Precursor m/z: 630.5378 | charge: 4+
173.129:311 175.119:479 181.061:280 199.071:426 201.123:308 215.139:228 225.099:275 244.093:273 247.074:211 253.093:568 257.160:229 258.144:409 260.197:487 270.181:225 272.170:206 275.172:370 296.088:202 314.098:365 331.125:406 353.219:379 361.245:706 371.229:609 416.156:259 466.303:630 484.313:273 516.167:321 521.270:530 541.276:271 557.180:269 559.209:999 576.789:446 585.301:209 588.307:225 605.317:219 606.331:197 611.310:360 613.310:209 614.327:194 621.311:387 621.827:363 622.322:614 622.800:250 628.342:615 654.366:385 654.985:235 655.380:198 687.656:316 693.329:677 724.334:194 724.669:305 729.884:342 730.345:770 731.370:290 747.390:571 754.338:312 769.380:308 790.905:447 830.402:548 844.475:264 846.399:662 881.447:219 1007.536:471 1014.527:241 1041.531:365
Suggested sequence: [Gln->pyro-Glu]-QSDQDMNHSPNIQSGKDIHEQK
Match confidence: firm, 99%
Other candidates: n/a
Mods: cyclisation to pyroglutamate on the N-terminus
Formula: C102H159N33O40S
Mass error: +3.1 ppm
Explained intensity: 32%
Precursor neutral mass: 2518.122 Da
Matched peaks: 181.06 = b2-H2O; 199.07 = b2; 257.16 = y2-H2O; 258.14 = y2-NH3; 275.17 = y2; 296.09 = b3-H2O; 314.10 = b3; 331.13 = int. SDQ; 521.27 = y9^2; 541.28 = y4; 557.18 = b5; 576.79 = y10-NH3^2; 585.30 = y10^2; 611.31 = y16^3; 654.37 = y5; 654.99 = y17^3; 693.33 = y18^3; 747.39 = y13^2; 769.38 = y6; 790.91 = y14^2; 1041.53 = y9

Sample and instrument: The study covers Homo sapiens and Mus musculus. Proteins were subjected to digestion with trypsin. The spectra were recorded on Q Exactive.